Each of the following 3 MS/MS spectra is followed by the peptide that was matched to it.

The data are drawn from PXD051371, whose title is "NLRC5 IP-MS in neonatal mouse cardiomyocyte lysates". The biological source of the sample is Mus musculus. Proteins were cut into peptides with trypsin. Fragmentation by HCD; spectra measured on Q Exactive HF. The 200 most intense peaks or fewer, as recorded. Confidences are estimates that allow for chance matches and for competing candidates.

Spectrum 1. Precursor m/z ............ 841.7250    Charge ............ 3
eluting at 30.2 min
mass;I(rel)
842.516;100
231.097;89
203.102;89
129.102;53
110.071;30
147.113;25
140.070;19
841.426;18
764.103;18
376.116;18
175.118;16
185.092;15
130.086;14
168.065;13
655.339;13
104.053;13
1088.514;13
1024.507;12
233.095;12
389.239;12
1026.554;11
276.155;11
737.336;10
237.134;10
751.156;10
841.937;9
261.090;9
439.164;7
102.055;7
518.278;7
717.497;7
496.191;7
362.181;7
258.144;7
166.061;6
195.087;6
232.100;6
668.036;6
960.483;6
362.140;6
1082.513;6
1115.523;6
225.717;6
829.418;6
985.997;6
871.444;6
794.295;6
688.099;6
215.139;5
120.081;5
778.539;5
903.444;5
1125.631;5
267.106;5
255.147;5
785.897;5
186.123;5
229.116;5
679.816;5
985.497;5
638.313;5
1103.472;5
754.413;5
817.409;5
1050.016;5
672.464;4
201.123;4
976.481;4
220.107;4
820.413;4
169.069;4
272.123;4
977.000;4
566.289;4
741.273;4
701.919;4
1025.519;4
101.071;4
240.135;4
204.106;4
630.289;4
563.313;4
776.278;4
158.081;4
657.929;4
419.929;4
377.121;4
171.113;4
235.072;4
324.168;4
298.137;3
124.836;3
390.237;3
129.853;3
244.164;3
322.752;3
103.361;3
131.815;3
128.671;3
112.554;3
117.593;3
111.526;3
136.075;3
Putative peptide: TEMEDLM(+15.99)SSKDDVGKSVHELEK
Estimated probability: 0.90
Other candidates: TEM(+15.99)EDLMSSKDDVGKSVHELEK (0.05)
The doubt is over which residue is modified.
Molecular formula: C103H171N27O42S2 | Intensity explained: 50% | Residues the ladder does not order: T1-E2, E4-M7, S9-D12, G14-S16
Fragment annotation (best match):
mz,ion
102.055,imm. E
104.053,imm. M
110.071,imm. H
129.102,y1-H2O
130.086,y1-NH3
147.113,y1
186.123,internal-GK
201.123,internal-DL-CO
203.102,a2
204.106,a2 iso1
229.116,internal-DL
231.097,b2
232.100,b2 iso1
233.095,internal-EM-CO
235.072,internal-M(+15.99)S
237.134,internal-VH
258.144,y2-H2O
261.090,internal-EM
267.106,internal-HE
272.123,internal-DVG
276.155,y2
324.168,internal-SVH
362.140,b3
376.116,internal-MED
377.121,internal-MED iso1
389.239,y3
518.278,y4
563.313,y10++
638.313,y5-NH3
655.339,y5
754.413,y6
785.897,y14++
820.413,y15-H2O++
829.418,y15++
1026.554,y9
1125.631,y10

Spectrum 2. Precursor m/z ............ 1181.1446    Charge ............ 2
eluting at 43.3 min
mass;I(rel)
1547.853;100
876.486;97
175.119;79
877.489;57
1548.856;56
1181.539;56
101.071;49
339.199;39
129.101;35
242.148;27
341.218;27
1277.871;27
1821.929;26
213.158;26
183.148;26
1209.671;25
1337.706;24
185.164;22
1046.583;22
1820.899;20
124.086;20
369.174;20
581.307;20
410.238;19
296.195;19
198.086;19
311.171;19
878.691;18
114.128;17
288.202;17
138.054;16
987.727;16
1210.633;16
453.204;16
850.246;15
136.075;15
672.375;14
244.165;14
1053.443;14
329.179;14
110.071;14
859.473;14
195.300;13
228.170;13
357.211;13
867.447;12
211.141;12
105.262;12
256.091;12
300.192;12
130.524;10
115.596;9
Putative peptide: VLQSLGSEPIQYAVPVVKYDR
Estimated probability: 0.99
Molecular formula: C108H173N27O32 | Intensity explained: 63% | Residues the ladder does not order: V1-L2, S4-E8, P9-I10, A13-V14, P15-V17, Y19-D20
Fragment annotation:
mz,ion
101.071,imm. Q
136.075,imm. Y
175.119,y1
183.148,internal-PI-CO
185.164,a2
211.141,internal-PI
213.158,b2
228.170,internal-VK
242.148,internal-LQ
296.195,internal-VPV
311.171,internal-LQS-H2O
329.179,internal-LQS
339.199,internal-PIQ
341.218,b3
410.238,b4-H2O
453.204,y3
581.307,y4
859.473,y7-NH3
876.486,y7
877.489,y7 iso1
1046.583,y9
1209.671,y10
1337.706,y11
1547.853,y13
1548.856,y13 iso1

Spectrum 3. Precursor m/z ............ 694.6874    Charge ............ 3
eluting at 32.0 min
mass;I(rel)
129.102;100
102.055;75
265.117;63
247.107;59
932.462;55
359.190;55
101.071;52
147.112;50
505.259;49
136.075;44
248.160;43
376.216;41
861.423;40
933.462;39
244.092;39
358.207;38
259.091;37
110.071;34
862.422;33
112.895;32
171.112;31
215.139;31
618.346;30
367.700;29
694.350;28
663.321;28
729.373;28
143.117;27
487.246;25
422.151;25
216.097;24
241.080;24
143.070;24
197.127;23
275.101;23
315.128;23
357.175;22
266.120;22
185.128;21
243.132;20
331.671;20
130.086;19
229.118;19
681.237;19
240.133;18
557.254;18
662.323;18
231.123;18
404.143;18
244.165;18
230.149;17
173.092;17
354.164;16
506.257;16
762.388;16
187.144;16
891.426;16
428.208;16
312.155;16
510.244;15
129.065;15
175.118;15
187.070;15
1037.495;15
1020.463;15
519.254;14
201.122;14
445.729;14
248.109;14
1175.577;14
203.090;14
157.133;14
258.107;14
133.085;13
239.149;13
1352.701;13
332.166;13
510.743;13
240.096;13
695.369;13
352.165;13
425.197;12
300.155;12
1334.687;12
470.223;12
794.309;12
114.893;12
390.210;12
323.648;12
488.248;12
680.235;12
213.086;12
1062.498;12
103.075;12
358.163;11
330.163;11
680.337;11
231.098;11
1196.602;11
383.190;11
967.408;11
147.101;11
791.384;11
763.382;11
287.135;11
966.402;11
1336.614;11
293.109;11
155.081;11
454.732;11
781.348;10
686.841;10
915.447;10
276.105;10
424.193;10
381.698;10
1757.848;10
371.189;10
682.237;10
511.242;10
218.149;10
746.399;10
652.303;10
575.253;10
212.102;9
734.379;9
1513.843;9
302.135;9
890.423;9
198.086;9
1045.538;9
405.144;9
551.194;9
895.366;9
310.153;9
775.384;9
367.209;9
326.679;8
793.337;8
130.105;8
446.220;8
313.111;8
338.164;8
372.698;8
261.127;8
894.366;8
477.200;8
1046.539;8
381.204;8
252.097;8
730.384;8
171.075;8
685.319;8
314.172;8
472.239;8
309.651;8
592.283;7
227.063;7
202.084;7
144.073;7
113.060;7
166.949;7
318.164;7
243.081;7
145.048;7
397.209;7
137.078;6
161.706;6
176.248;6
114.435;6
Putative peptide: QKHSQAVEELADQLEQTK
Estimated probability: 0.99
Molecular formula: C87H144N26O33 | Intensity explained: 44% | Residues the ladder does not order: Q1-A6
Fragment annotation:
mz,ion
101.071,a1
102.055,imm. E
110.071,imm. H
129.102,y1-H2O
130.086,y1-NH3
130.105,y1-H2O iso1
147.112,y1
230.149,y2-H2O
239.149,b2-H2O
240.133,b2-NH3
248.160,y2
287.135,internal-SQA
300.155,internal-AVE
315.128,internal-ADQ
331.671,b6-H2O++
332.166,b6-NH3++
357.175,internal-DQL
358.207,y3-H2O
359.190,y3-NH3
371.189,internal-QLE
376.216,y3
381.204,b7-H2O++
381.698,b7-NH3++
390.210,b7++
424.193,internal-HSQA
428.208,internal-QAVE
445.729,b8-H2O++
446.220,b8-NH3++
454.732,b8++
472.239,internal-LEQT
487.246,y4-H2O
488.248,y4-H2O iso1
505.259,y4
510.244,b9-H2O++
510.743,b9-H2O++ iso1
511.242,b9-H2O++ iso2
519.254,b9++
592.283,b5-NH3
618.346,y5
662.323,b6-H2O
663.321,b6-NH3
680.337,b6
729.373,y6-NH3
746.399,y6
762.388,b7-NH3
861.423,y7
862.422,y7 iso1
891.426,b8-NH3
915.447,y8-NH3
932.462,y8
933.462,y8 iso1
1020.463,b9-NH3
1037.495,b9
1045.538,y9
1046.539,y9 iso1